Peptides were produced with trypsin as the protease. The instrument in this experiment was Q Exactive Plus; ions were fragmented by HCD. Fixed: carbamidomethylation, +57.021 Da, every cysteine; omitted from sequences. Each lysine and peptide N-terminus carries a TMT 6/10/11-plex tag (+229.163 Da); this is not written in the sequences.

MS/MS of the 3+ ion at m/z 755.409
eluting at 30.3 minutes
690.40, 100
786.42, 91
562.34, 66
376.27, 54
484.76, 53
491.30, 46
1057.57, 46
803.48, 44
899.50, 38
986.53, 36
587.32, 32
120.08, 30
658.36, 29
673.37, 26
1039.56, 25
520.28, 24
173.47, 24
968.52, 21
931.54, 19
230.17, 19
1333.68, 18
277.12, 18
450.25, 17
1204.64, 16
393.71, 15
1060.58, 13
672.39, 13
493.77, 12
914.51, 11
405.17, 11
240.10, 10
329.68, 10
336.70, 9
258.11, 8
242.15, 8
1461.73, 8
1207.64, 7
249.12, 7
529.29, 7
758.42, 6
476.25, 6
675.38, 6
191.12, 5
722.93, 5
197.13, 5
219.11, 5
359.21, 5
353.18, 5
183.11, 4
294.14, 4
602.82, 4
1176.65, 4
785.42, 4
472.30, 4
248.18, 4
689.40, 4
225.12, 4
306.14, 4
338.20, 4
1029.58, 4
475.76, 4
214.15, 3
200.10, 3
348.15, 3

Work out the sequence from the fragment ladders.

From precursor m/z 755.409 and charge 3+, the neutral mass comes to 2263.205 Da.

y series (read from the C-terminus; start 19.018, water plus a proton):
y1 376.27: +357.25 = K(+229.16)
y2 491.30: +115.03 = D
y3 562.34: +71.04 = A
y4 690.40: +128.06 = Q
y5 803.48: +113.08 = L/I
y6 931.54: +128.06 = Q
y7 1060.58: +129.04 = E
y8 1207.64: +147.06 = F
MH+ minus the last y ion: 1056.57 = an unresolved gap

b-ion series, N-terminus onward, starting at 1.007 (a proton):
b1 359.21: +358.20 = E with the terminal +229.16
b2 472.30: +113.09 = L/I
b3 587.32: +115.02 = D
b4 658.36: +71.04 = A
b5 786.42: +128.06 = Q
b6 899.50: +113.08 = L/I
b7 986.53: +87.03 = S
b8 1057.57: +71.04 = A
b9 1204.64: +147.07 = F
b10 1333.68: +129.04 = E
b11 1461.73: +128.05 = Q

Record: peptide EIDAQLSAFEQIQADK, matched; mass 2263.210 Da, calculated. The mass differences alone cannot distinguish L from I.

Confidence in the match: 99%
Interpreted peaks:
  120.08 F immonium
  191.12 int AF-CO
  200.10 int AQ
  214.15 int QL-CO
  219.11 int AF
  230.17 tag ion
  240.10 int EQ-H2O
  242.15 int QL
  249.12 int FE-CO
  258.11 int EQ
  277.12 int FE
  306.14 int SAF
  336.70 y4-H2O 2+
  348.15 int AFE
  359.21 b1
  376.27 y1
  405.17 int FEQ
  472.30 b2
  491.30 y2
  562.34 y3
  587.32 b3
  658.36 b4
  672.39 y4-H2O
  673.37 y4-NH3
  690.40 y4
  758.42 a5
  786.42 b5
  803.48 y5
  899.50 b6
  914.51 y6-NH3
  931.54 y6
  968.52 b7-H2O
  986.53 b7
  1029.58 a8
  1039.56 b8-H2O
  1057.57 b8
  1060.58 y7
  1176.65 a9
  1204.64 b9
  1207.64 y8
  1333.68 b10
  1461.73 b11